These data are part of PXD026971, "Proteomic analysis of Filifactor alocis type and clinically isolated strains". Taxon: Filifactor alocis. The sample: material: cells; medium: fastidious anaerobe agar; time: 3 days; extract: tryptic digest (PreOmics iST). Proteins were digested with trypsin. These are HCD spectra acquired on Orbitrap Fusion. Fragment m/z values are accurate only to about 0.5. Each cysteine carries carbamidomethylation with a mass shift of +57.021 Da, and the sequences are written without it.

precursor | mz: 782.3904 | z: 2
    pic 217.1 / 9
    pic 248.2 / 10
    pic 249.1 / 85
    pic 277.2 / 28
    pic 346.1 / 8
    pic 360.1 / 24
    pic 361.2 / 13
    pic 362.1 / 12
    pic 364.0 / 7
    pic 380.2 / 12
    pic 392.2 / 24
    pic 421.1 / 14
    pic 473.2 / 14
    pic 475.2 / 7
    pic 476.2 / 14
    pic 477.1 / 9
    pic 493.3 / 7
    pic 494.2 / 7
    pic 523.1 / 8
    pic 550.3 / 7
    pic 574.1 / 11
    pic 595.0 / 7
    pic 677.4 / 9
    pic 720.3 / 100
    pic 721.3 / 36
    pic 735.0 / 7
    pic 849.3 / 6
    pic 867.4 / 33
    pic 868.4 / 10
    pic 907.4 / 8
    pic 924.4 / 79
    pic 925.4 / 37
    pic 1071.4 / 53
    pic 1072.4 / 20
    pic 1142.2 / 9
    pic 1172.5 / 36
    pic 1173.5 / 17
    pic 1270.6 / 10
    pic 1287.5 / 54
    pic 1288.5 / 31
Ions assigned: {"y2": 248.2, "y3": 361.2, "y4": 476.2, "y6": 720.3, "y7": 867.4, "y8": 924.4, "y9": 1071.4, "y10": 1172.5, "y11": 1287.5, "b2": 277.2, "b3": 392.2, "b4": 493.3, "y7-H2O": 849.3, "y8-NH3": 907.4, "y11-NH3": 1270.6, "b4-H2O": 475.2, "a2": 249.1, "y6 isotope": 721.3, "y7 isotope": 868.4, "y8 isotope": 925.4, "y9 isotope": 1072.4, "y10 isotope": 1173.5, "y11 isotope": 1288.5}
Plausible peptides:
* LYDTFGFPFDLTK, probability 99%
Mods: none
Formula: C77H106N14O21
Error: +0.4 ppm
Cleavages seen: 9 of 12
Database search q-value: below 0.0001
Protein match: Alanine--tRNA ligase (alaS, D6GRR3)
Position in protein: 397-409
Measured neutral mass: 1562.766 Da
Residues the ladder does not order: L1-Y2, P8-F9, T12-K13